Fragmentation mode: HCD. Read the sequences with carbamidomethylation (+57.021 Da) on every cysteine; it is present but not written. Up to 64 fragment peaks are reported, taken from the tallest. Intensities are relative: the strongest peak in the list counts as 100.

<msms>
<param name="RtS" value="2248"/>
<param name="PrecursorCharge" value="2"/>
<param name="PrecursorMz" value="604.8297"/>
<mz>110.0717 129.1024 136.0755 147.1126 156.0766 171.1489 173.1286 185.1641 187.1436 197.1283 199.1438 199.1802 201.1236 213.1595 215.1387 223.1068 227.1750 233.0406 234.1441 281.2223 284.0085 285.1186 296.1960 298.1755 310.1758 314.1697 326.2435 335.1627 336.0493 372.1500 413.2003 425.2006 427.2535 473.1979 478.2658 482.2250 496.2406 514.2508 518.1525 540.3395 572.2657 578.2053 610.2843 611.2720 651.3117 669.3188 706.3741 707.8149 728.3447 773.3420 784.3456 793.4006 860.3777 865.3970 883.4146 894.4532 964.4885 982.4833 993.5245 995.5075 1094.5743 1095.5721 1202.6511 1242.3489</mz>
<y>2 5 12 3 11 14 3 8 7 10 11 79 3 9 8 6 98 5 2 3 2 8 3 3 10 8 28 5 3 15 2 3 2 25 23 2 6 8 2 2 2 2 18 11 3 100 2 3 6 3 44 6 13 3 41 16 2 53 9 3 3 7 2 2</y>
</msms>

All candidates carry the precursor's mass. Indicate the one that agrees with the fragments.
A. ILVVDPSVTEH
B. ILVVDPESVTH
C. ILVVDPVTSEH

Option: C; peptide: ILVVDPVTSEH.

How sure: 99%
Peak identities:
| m/z | ion |
|---|---|
| 156.0766 | y1 |
| 285.1186 | y2 |
| 372.1500 | y3 |
| 473.1979 | y4 |
| 572.2657 | y5 |
| 669.3188 | y6 |
| 335.1627 | y6++ |
| 784.3456 | y7 |
| 883.4146 | y8 |
| 982.4833 | y9 |
| 1095.5721 | y10 |
| 227.1750 | b2 |
| 326.2435 | b3 |
| 540.3395 | b5 |
| 651.3117 | y6-H2O |
| 865.3970 | y8-H2O |
| 199.1802 | a2 |
| 171.1489 | internal-VV-CO |
| 173.1286 | internal-VT-CO |
| 185.1641 | internal-LV-CO |
| 197.1283 | internal-PV |
| 199.1438 | internal-VV |
| 201.1236 | internal-VT |
| 213.1595 | internal-LV |
| 298.1755 | internal-PVT |
| 314.1697 | internal-VVD |
| 413.2003 | internal-DPVT |
| 427.2535 | internal-LVVD |
| 514.2508 | internal-PVTSE |
| 110.0717 | imm. H |